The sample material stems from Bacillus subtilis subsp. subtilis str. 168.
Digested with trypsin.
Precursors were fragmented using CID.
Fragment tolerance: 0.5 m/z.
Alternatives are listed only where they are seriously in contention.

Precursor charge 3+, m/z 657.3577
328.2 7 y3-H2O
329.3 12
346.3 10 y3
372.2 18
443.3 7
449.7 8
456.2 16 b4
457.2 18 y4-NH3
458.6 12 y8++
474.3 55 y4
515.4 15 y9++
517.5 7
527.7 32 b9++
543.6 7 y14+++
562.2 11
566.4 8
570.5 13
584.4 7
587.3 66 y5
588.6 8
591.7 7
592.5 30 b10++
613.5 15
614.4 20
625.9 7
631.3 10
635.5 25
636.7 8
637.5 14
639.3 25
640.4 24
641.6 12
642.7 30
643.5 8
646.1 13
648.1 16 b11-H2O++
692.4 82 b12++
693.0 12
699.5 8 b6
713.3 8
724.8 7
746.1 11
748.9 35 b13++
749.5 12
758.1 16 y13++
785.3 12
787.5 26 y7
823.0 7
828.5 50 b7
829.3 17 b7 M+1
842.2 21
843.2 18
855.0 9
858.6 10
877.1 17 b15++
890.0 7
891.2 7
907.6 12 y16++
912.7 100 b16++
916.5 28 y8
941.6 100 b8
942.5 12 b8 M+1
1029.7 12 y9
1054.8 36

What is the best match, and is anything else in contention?
1) (+43.01)-IEGLSREILEEALQQAK - 90%

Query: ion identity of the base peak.
The ion observed at m/z 941.6 is b8. It represents the first 8 residues (IEGLSREI), charge 1+.